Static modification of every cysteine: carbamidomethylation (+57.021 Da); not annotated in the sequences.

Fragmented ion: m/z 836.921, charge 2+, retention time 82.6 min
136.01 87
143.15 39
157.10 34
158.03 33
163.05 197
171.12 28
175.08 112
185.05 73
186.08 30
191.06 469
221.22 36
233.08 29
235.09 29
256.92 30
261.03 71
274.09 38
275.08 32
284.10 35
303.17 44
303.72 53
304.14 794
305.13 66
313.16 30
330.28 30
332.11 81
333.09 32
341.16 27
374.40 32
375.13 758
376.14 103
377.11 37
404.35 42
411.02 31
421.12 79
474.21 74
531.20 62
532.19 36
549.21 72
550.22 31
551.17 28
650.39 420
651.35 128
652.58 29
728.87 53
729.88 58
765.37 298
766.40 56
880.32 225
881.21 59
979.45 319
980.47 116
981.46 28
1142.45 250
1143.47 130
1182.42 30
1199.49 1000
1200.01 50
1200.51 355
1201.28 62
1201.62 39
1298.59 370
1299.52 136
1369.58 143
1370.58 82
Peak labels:
  175.08 y1 +R
  274.09 y2 +V
  421.12 y3 +F
  549.21 y4 +Q
  650.39 y5 +T
  765.37 y6 +D
  880.32 y7 +D
  979.45 y8 +V
  1142.45 y9 +Y
  1199.49 y10 +G
  1298.59 y11 +V
  261.03 b2 +FI
  375.13 b3 +N
  474.21 b4 +V
  157.10 y1-H2O
  1182.42 y10-NH3
  233.08 a2
  136.01 imm(Y)
  376.14 b3 isotope
  550.22 y4 isotope
  651.35 y5 isotope
  766.40 y6 isotope
  881.21 y7 isotope
  980.47 y8 isotope
  1143.47 y9 isotope
  1299.52 y11 isotope
Suggested sequence: FINVGYVDDTQFVR - 99%
Modifications: none | Calculated mass: 1671.8257 Da | Backbone bonds with an ion: 12 of 13 | Order not fixed by the main ion series: F1-I2

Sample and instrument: Digested with trypsin. How were the ions fragmented? By HCD. Fragments were measured at unit resolution, so match them within 0.5 m/z.